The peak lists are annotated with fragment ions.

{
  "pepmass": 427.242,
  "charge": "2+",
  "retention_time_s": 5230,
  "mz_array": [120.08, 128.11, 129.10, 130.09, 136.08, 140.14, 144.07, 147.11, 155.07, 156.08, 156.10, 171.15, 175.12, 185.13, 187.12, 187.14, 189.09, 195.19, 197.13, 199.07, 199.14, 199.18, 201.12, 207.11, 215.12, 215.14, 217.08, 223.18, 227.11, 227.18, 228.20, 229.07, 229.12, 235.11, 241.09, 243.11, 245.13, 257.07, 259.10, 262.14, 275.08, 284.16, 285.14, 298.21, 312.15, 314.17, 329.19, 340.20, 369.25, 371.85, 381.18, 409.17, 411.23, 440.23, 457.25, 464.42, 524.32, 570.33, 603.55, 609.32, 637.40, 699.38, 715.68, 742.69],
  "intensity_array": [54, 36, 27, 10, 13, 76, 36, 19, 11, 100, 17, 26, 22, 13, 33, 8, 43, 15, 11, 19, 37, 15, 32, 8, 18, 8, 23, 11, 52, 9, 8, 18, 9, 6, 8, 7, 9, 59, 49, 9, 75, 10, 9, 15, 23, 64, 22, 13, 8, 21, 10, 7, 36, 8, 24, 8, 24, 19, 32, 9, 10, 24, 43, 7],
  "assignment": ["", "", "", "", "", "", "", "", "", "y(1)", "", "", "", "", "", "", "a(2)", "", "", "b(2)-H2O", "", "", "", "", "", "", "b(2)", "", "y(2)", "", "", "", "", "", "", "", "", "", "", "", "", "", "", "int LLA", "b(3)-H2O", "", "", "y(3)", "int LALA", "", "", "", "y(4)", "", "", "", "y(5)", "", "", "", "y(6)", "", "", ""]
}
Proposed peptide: DTLLALAH (prob. 99%)
Modified residues: none
Organism: Homo sapiens

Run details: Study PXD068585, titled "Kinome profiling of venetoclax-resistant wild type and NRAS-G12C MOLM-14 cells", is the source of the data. Taxon: Homo sapiens. Cell lysates (1 mg protein) enriched on multiplexed kinase inhibitor beads, eluted, reduced/alkylated, trypsin digested, C18 desalted; 120-min C18 nanoLC gradient, Orbitrap DDA (HCD, 20 dependent scans). Sample conditions: strain: MOLM-14; material: cells; genotype: NRAS G12C; extract: multiplexed kinase inhibitor bead enrichment. Peptides were produced with trypsin as the protease. Instrument: Q Exactive HF (fragmentation by HCD).